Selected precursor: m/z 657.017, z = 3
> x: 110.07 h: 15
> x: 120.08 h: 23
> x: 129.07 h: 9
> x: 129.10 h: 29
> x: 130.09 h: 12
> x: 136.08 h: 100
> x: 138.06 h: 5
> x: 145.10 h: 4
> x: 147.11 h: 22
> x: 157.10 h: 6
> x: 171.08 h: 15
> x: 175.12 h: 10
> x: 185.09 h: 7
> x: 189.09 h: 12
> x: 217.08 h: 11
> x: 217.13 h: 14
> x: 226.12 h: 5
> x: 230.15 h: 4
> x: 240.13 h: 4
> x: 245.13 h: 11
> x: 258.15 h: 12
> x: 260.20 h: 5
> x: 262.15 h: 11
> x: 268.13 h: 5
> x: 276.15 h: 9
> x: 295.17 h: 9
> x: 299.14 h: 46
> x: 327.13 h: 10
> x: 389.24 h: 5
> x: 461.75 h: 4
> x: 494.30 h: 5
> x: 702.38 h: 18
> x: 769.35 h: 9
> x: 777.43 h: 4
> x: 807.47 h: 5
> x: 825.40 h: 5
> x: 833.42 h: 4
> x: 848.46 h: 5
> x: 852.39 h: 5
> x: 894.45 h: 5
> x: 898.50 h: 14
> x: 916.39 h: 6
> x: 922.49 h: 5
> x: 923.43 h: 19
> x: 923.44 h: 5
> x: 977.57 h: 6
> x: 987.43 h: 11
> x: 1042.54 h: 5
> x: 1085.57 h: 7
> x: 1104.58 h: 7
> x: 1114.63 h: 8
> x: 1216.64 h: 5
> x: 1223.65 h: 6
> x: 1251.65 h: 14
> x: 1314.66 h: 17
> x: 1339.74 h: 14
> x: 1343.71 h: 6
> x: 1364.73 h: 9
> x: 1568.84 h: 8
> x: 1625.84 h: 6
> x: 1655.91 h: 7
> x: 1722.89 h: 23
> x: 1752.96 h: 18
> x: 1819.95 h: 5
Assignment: TDPSTKPQHGISAFLIEK
Confidence in the match: 0.99
Other possibilities: none
Mods: none
Elemental formula: C88H141N23O28
Intensity explained: 28%
Protein: Isovaleryl-CoA dehydrogenase, mitochondrial (LOC118280483, A0A2H1WEI4)
Neutral mass: 1968.029 Da
Order not fixed by the main ion series: T1-D2, S4-K6, P7-Q8, G10-I11, S12-L15
Labelled peaks: imm H = 110.07, imm F = 120.08, y_1-H2O = 129.10, y_1-NH3 = 130.09, y_1 = 147.11, a_2 = 189.09, b_2 = 217.08, y_2-H2O = 258.15, y_2 = 276.15, y_3 = 389.24, y_7 = 807.47, y_9 = 977.57, y_10 = 1114.63, y_12 = 1339.74, y_15 = 1655.91, y_16 = 1752.96

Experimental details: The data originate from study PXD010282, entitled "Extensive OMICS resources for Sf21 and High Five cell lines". Species in the dataset: Spodoptera frugiperda and Trichoplusia ni. The sample: strain: Sf21; material: cells; extract: tryptic peptides, high pH reversed-phase prefractionated; method: MaxQuant Andromeda peak list, HCD FTMS. The proteins were cleaved with trypsin. Peaks come from MaxQuant's processed lists, in which most multiply charged fragments are given as 1+.